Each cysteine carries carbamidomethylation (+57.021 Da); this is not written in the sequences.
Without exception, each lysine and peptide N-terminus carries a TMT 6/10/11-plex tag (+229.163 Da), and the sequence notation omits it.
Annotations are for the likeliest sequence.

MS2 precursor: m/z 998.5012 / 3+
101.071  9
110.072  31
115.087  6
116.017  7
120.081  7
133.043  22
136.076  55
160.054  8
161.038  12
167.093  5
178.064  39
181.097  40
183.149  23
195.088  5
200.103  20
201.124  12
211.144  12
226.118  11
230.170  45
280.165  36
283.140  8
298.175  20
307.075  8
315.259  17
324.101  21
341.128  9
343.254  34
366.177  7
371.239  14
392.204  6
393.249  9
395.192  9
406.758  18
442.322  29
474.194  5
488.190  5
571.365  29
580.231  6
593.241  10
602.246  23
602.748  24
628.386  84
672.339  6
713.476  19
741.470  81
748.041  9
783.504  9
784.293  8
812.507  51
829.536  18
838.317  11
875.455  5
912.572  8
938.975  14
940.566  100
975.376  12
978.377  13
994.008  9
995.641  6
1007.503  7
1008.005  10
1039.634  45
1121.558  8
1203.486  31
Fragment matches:
940.566 → b7
628.386 → b4
741.470 → b5
136.076 → imm(Y)
812.507 → b6
230.170 → whole tag
1039.634 → b8
280.165 → internal PLS-18
343.254 → b1
110.072 → imm(H)
442.322 → b2
571.365 → b3
183.149 → internal PL-28
133.043 → imm(C(cam))
324.101 → y2-18
200.103 → internal AQ
298.175 → internal PLS
713.476 → a5
315.259 → a1
938.975 → b15^2+
211.144 → internal PL
201.124 → internal LS
161.038 → y1-18
226.118 → internal PQ
1008.005 → b16^2+ isotope
101.071 → imm(Q)
912.572 → a7
283.140 → internal PQG
1121.558 → b18^2+
366.177 → internal HLD
1007.503 → b16^2+
580.231 → internal PQGHC
167.093 → internal GH-28
195.088 → internal GH
Sequences that fit:
* LVEGLAQVPQGHCEEHLDPLSIYC	90%
PTMs: only the fixed ones
Calculated monoisotopic mass: 2992.4626 Da
Precursor mass error: +6.4 ppm
Intensity explained: 70%
From protein: Tripartite motif-containing protein 72 (Trim72, Q1XH17)
Location: 74-97
Species: Mus musculus
Residues whose order the peaks leave open: P9-E15, L17-D18, P19-C24

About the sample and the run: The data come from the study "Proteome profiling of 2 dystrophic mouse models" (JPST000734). Taxonomy: Mus musculus. Muscle cryosections lysed in SDS, filter-aided digestion with trypsin, TMT10plex labelling, IPG-IEF pH 3.7-4.9 peptide fractionation; nanoLC C18 with DMSO/formic acid gradient, Q Exactive data-dependent top-5 HCD. Sample conditions: strain: C57BL/6 background; material: tibialis anterior muscle; health: mixed: healthy and Duchenne muscular dystrophy models; multiplexed genotypes: wild type, mdx, mdx52 (3 mice each); fraction: IEF fraction 63. The peptides come from proteins digested with trypsin. Instrument = Q Exactive; fragmentation = HCD.